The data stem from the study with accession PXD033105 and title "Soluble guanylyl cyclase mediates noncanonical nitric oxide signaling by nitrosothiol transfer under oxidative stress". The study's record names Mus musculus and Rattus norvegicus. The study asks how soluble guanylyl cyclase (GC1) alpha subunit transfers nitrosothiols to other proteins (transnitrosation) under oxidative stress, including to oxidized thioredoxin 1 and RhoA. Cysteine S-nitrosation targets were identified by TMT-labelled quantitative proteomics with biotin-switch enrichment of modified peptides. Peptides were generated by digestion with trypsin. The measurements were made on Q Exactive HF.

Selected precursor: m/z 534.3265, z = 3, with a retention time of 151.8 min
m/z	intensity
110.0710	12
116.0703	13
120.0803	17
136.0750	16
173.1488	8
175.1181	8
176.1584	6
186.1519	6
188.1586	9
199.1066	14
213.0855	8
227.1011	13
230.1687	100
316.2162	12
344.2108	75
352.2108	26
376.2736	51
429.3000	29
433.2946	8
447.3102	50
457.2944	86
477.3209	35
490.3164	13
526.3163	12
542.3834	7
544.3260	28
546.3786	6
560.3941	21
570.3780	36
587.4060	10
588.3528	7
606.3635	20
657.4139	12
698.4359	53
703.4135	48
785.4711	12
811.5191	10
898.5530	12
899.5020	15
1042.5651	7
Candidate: [TMT6plex]-NLLQLSPETK[TMT6plex], probability 99%
Elemental formula: C66[13C]8H127N15[15N]2O21 | Calculated mass: 1599.9602 Da | Error: -1.5 ppm | Bond coverage: 9 of 9 | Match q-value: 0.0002 | Order not fixed by the main ion series: none
Fragment annotation:
110.0710	12	n/a
116.0703	13	n/a
120.0803	17	n/a
136.0750	16	n/a
173.1488	8	n/a
175.1181	8	n/a
176.1584	6	n/a
186.1519	6	n/a
188.1586	9	n/a
199.1066	14	internal-PE-CO
213.0855	8	n/a
227.1011	13	internal-PE
230.1687	100	intact tag
316.2162	12	a1+
344.2108	75	b1+
352.2108	26	y4++
376.2736	51	y1+
429.3000	29	a2+
433.2946	8	n/a
447.3102	50	n/a
457.2944	86	b2+
477.3209	35	y2+
490.3164	13	n/a
526.3163	12	n/a
542.3834	7	a3+
544.3260	28	n/a
546.3786	6	n/a
560.3941	21	n/a
570.3780	36	b3+
587.4060	10	n/a
588.3528	7	y3-H2O+
606.3635	20	y3+
657.4139	12	n/a
698.4359	53	b4+
703.4135	48	y4+
785.4711	12	n/a
811.5191	10	b5+
898.5530	12	b6+
899.5020	15	n/a
1042.5651	7	n/a